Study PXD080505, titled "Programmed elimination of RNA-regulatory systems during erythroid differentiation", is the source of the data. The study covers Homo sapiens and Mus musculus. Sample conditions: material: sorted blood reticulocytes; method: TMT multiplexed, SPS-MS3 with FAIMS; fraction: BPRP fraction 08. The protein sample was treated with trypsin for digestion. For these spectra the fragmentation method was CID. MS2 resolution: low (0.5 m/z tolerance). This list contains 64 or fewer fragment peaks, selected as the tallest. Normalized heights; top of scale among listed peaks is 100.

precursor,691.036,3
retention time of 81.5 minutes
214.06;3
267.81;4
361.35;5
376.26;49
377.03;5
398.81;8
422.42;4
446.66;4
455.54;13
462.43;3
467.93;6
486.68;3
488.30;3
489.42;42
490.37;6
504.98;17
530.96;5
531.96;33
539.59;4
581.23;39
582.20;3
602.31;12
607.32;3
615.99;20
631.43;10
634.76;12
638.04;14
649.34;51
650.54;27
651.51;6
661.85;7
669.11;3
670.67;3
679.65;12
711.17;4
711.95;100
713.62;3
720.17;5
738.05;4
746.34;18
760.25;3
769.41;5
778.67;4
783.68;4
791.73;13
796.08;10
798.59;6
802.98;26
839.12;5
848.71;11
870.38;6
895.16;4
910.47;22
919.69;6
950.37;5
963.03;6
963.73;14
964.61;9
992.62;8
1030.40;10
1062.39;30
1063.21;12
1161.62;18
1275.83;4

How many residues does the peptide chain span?
Residues: 13.

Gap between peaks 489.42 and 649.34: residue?
The step is 159.92; cysteine (C) with carbamidomethylation has residue mass 160.03 and matches it.

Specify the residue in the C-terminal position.
The residue is lysine (K).

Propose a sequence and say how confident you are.
(tmt)-IQDDDFVVNFC(cam)LK(tmt) [secure]

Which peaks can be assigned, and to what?
376.26 = y1; 398.81 = y4^2+; 489.42 = y2; 490.37 = y2 isotope; 531.96 = b7^2+; 581.23 = b8^2+; 631.43 = y3-18; 649.34 = y3; 711.95 = b10^2+; 791.73 = b11^2+ or y11-18^2+; 848.71 = b12^2+; 910.47 = y5; 992.62 = y6-17; 1062.39 = b7; 1063.21 = b7 isotope; 1161.62 = b8

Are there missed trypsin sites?
No, none.

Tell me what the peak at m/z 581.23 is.
The ion b8^2+ accounts for m/z 581.23: the first 8 residues (IQDDDFVV), charge 2+.